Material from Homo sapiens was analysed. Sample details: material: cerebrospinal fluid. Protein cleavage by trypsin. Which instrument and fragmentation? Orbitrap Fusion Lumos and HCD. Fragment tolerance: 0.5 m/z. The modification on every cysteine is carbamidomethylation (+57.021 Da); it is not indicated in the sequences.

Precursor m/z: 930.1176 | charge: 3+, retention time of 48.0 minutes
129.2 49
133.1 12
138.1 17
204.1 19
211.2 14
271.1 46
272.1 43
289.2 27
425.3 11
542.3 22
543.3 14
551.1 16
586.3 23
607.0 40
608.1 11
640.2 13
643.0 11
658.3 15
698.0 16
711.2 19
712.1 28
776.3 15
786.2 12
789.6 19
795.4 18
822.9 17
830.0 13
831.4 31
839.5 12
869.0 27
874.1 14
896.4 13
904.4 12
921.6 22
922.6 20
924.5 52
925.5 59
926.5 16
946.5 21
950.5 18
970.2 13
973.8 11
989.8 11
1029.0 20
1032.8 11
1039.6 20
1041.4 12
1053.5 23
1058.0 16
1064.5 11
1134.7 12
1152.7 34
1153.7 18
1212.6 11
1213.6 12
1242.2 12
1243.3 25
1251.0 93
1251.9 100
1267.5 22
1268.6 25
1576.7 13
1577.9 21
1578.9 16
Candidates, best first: {"CKPVNTFVHEPLVDVQ[+0.9840]NVCFQEK": "80%", "CKPVNTFVHEPLVDVQN[+0.9840]VCFQEK": "15%"}
Same sequence; the site is what is uncertain.
Organism: Homo sapiens
Observed mass: 2787.331 Da
Peak identities under the best match: y5 = 711.2; y7 = 924.5; y8 = 1053.5; y10 = 1267.5; y13 = 1576.7; y19^2+ = 1152.7; y21^2+ = 1251.0; b2 = 289.2; b8 = 946.5; b9^2+ = 542.3; b10 = 1212.6; b10^2+ = 607.0; b12^2+ = 712.1; b18^2+ = 1039.6; y1-H2O = 129.2; b2-H2O = 271.1; a1 = 133.1